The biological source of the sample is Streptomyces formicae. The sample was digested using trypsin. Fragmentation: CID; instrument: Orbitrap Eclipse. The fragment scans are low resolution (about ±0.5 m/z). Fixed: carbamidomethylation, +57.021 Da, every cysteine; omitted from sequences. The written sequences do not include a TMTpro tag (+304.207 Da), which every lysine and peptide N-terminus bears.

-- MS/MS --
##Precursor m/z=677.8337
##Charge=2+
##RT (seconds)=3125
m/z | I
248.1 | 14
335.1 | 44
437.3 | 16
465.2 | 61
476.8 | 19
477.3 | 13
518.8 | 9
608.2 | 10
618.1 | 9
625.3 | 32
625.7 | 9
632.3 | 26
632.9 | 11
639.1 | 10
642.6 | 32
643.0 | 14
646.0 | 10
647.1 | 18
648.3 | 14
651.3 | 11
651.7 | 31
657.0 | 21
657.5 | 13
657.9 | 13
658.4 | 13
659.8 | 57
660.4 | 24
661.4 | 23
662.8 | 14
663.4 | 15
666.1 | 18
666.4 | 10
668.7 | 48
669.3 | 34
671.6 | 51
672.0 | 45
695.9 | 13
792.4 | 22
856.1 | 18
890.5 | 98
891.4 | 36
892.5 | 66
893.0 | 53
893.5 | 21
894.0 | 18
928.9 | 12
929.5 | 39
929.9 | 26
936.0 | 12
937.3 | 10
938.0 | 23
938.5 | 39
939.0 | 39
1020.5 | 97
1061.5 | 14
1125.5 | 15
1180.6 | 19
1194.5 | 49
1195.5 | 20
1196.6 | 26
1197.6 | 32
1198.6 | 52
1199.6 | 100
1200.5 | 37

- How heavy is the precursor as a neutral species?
  1353.653 Da, from (m/z − 1.00728) × 2.

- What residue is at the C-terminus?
  R, that is, arginine.

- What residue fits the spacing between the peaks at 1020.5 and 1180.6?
  It works out to 160.1, which fits cysteine (C) with carbamidomethylation (residue mass 160.0).

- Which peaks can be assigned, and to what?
  335.1 -> y2 +CR | 890.5 -> y7 | 465.2 -> b1 +C | 792.4 -> b4 +PVM | 1020.5 -> b6 +VE | 1180.6 -> b7 +C | 437.3 -> a1 | 668.7 -> p-H2O²⁺

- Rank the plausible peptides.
  CPVMVECR (confidence 98%)

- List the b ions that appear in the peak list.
  b1, b4, b6 and b7.